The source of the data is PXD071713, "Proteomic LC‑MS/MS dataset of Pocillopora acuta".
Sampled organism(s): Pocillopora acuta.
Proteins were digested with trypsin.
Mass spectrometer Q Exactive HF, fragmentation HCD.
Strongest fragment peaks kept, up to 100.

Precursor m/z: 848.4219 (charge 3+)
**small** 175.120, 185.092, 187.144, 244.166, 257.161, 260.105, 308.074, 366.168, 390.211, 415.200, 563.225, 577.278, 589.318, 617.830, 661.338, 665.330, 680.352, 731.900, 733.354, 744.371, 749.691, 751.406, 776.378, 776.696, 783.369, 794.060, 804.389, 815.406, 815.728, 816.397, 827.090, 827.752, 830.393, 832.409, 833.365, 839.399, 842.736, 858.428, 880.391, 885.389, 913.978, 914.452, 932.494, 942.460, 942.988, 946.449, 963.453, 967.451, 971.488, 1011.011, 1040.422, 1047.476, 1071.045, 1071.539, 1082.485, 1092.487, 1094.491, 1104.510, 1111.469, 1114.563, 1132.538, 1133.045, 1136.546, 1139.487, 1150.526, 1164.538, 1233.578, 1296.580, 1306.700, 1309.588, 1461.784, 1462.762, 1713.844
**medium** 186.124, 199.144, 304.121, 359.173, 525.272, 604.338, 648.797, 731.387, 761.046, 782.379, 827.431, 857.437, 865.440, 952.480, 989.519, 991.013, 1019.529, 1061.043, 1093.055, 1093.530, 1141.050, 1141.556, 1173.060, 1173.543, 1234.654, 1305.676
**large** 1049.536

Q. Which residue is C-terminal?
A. Arginine, written R.

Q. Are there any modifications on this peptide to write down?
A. Yes. Modification(s): carbamidomethylation on C3 and oxidation on M4.

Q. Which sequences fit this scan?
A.
#1 VVC[Carbamidomethyl]M[Oxidation]GPGLHDGVAGKPSNFTINTR [99%]

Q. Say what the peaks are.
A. 175.120 = y1 | 390.211 = y3 | 604.338 = y5 | 751.406 = y6 | 865.440 = y7 | 952.480 = y8 | 1049.536 = y9 | 525.272 = y9^2+ | 589.318 = y10^2+ | 1234.654 = y11 | 617.830 = y11^2+ | 1305.676 = y12 | 1461.784 = y14 | 731.387 = y14^2+ | 1713.844 = y16 | 857.437 = y16^2+ | 913.978 = y17^2+ | 991.013 = y19^2+ | 1019.529 = y20^2+ | 1093.055 = y21^2+ | 1173.060 = y22^2+ | 782.379 = y22^3+ | 199.144 = b2 | 359.173 = b3 | 563.225 = b5 | 830.393 = b8 | 967.451 = b9 | 1082.485 = b10 | 1139.487 = b11 | 1309.588 = b13 | 1011.011 = y20-NH3^2+ | 1061.043 = y21-CH4SO^2+ | 1164.538 = y22-NH3^2+ | 827.090 = parent-CH4SO^3+ | 842.736 = parent-NH3^3+ | 185.092 = int PS | 186.124 = int GK | 257.161 = int AGK | 260.105 = int VC[Carbamidomethyl] | 308.074 = int C[Carbamidomethyl]M[Oxidation] | 827.431 = parent-CH4SO^3+ M+1